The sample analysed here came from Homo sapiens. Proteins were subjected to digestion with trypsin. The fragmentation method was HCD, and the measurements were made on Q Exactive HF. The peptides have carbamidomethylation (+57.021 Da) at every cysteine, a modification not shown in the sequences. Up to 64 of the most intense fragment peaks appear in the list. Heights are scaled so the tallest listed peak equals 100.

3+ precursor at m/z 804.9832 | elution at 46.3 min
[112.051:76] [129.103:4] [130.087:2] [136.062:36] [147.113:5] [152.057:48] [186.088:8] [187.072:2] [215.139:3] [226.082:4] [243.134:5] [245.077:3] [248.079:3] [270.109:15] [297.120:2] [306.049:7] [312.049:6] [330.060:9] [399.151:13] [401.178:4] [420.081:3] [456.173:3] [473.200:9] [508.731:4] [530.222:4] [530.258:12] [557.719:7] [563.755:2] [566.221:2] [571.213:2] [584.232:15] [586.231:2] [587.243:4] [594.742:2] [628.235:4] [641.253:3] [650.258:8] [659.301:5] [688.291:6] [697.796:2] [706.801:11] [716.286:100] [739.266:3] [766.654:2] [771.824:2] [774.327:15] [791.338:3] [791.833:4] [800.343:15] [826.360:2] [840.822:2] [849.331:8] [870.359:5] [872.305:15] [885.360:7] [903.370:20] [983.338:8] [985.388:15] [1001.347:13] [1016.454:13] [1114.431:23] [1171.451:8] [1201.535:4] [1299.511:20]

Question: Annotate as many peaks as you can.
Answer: y1-H2O 129.103; y1-NH3 130.087; y1 147.113; int GQ 186.088; int EG 187.072; int LE-CO 215.139; int LE 243.134; int ED 245.077; int PGD 270.109; int EPGD 399.151; b3 401.178; int PGDEG 456.173; y9-H3PO4(2+) 508.731; b4 530.222; y5-H3PO4 530.258; b10(2+) 557.719; y4 571.213; int PGDEGQ 584.232; b11(2+) 586.231; b5 587.243; y5 628.235; b12-H2O(2+) 641.253; b12(2+) 650.258; y6-H3PO4 659.301; a6 688.291; b13-H2O(2+) 697.796; b13(2+) 706.801; b6 716.286; y6-H2O 739.266; y7-H3PO4 774.327; y15-H3PO4(2+) 800.343; y15-NH3(2+) 840.822; y15(2+) 849.331; b8 870.359; y7 872.305; y8-H3PO4 903.370; y8-H2O 983.338; b9 985.388; y8 1001.347; y9-H3PO4 1016.454; b10 1114.431; b11 1171.451; y11-H3PO4 1201.535; b12 1299.511

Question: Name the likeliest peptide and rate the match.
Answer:
* REDEGEPGDEGQLEDEGS[Phospho]QEK (confidence 99%)

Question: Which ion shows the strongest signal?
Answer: For m/z 716.286, the assignment is b6: the first 6 residues (REDEGE), charge 1+.